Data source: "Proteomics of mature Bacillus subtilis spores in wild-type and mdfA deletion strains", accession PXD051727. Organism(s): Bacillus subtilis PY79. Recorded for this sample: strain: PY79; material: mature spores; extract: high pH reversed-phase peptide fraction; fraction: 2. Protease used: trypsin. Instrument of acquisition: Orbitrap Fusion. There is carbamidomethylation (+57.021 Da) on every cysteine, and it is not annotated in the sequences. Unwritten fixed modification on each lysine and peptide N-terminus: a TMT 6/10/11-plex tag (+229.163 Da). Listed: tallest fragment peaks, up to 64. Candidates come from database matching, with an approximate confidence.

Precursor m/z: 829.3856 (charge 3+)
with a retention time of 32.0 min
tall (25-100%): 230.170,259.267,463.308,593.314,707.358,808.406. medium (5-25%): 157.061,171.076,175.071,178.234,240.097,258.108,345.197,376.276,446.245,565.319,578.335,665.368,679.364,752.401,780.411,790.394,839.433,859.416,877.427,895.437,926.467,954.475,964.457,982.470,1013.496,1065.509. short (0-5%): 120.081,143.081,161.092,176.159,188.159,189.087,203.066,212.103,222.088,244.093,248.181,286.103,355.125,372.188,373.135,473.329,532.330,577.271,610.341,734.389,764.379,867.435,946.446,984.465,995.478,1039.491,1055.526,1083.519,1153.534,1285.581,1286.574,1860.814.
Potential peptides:
#1 DTFNTSSTSN(deam)STSSSSSN(deam)SK: 95%
Modifications: deamidation on N10 and deamidation on N18
Monoisotopic mass: 2485.1346 Da
Error: +0.2 ppm
From protein: Foldase protein PrsA (prsA, P24327)
Organism: Bacillus subtilis
Neutral mass: 2485.135 Da
Interpreted peaks:
120.081 imm(F)
157.061 int(SS-H2O)
161.092 int(TS-CO)
171.076 int(TS-H2O)
175.071 int(SS)
189.087 int(TS)
203.066 int(SN(deam))
230.170 intact tag
345.197 b1
376.276 y1
446.245 b2
463.308 y2
565.319 a3
578.335 y3
593.314 b3
665.368 y4
679.364 a4
707.358 b4
734.389 y5-H2O
752.401 y5
780.411 a5
790.394 b5-H2O
808.406 b5
839.433 y6
877.427 b6-H2O
895.437 b6
926.467 y7
954.475 a7
964.457 b7-H2O
982.470 b7
995.478 y8-H2O
1013.496 y8
1055.526 a8
1065.509 b8-H2O
1083.519 b8
1285.581 b10
1286.574 b10 isotope